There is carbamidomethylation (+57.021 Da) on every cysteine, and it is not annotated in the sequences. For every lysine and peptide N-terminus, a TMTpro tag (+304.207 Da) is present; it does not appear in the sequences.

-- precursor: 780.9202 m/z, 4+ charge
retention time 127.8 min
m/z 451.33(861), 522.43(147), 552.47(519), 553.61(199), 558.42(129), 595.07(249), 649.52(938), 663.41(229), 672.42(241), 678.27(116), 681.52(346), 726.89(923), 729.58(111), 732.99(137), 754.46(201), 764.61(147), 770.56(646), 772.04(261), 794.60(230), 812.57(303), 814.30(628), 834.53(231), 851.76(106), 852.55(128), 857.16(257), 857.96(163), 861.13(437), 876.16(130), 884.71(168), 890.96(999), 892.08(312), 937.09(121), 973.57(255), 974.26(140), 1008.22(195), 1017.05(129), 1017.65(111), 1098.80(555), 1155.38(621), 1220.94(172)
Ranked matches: {"ATQLEQMKEDYSYIMETK": "near certain"}
Mods: only the fixed ones | Molecular formula: C119[13C]21H225N25[15N]6O43S2 | Theoretical neutral mass: 3119.6341 Da | Error: +5.6 ppm | Share of listed intensity explained: 38% | Taxon: Homo sapiens | Measured neutral mass: 3119.652 Da
Ion assignments:
m/z 451.33(861) y1+, 522.43(147) none, 552.47(519) y2+, 553.61(199) y2+ 13C, 558.42(129) none, 595.07(249) none, 649.52(938) none, 663.41(229) y3-H2O+, 672.42(241) none, 678.27(116) none, 681.52(346) y3+, 726.89(923) none, 729.58(111) none, 732.99(137) none, 754.46(201) none, 764.61(147) none, 770.56(646) none, 772.04(261) none, 794.60(230) y4-H2O+, 812.57(303) y4+, 814.30(628) none, 834.53(231) b9++, 851.76(106) none, 852.55(128) none, 857.16(257) none, 857.96(163) none, 861.13(437) none, 876.16(130) none, 884.71(168) none, 890.96(999) none, 892.08(312) none, 937.09(121) none, 973.57(255) b11++, 974.26(140) none, 1008.22(195) y11++ or b12-H2O++, 1017.05(129) b12++, 1017.65(111) none, 1098.80(555) b13++, 1155.38(621) b14++, 1220.94(172) b15++

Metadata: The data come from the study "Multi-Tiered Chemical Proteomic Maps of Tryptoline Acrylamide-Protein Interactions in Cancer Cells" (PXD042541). The sample is from Homo sapiens. Sample details: strain: Ramos; material: cells. Digestion protease: trypsin. Fragmentation: CID. Fragment m/z values are accurate only to about 0.5.